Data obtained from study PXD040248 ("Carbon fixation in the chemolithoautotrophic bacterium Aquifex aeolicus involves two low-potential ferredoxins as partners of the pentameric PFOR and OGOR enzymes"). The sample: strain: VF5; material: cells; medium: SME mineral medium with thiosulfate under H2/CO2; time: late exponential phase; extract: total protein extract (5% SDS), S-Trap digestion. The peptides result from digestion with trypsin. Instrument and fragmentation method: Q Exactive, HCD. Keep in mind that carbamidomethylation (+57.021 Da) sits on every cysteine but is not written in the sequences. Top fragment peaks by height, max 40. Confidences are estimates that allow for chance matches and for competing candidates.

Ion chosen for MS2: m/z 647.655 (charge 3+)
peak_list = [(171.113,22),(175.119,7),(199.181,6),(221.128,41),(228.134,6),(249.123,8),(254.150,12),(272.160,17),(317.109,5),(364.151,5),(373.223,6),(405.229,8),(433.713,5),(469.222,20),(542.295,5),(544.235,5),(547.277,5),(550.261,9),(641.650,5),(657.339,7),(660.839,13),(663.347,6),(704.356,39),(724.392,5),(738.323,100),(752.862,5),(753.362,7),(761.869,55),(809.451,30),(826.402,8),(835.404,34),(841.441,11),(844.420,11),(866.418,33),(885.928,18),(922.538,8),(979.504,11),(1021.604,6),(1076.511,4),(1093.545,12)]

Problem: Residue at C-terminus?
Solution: Arginine, written R.

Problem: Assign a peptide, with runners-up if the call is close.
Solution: GLTFDSGGLNIKPGDYMR [very high]

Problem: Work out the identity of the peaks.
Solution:
y6: 738.323
y14(2+): 761.869
int(TF-28): 221.128
y13(2+): 704.356
y15(2+): 835.404
y7: 866.418
b2: 171.113
y3: 469.222
y16(2+): 885.928
b3: 272.160
y12(2+): 660.839
b3-18: 254.150
y9: 1093.545
y8: 979.504
y15-18(2+): 826.402
int(TF): 249.123
y14-17(2+): 753.362
y1: 175.119
int(LN): 228.134
y7(2+): 433.713
int(TFD): 364.151
int(DSGG): 317.109
p-18(3+): 641.650
y14-18(2+): 752.862
y9(2+): 547.277
y9-17: 1076.511
Likely interfering peptide: YLIHSETPPSETVLVLPSDHLIK, charge 4, m/z 647.86; its peaks: y7 809.451, b7 844.420, y8 922.538, y9 1021.604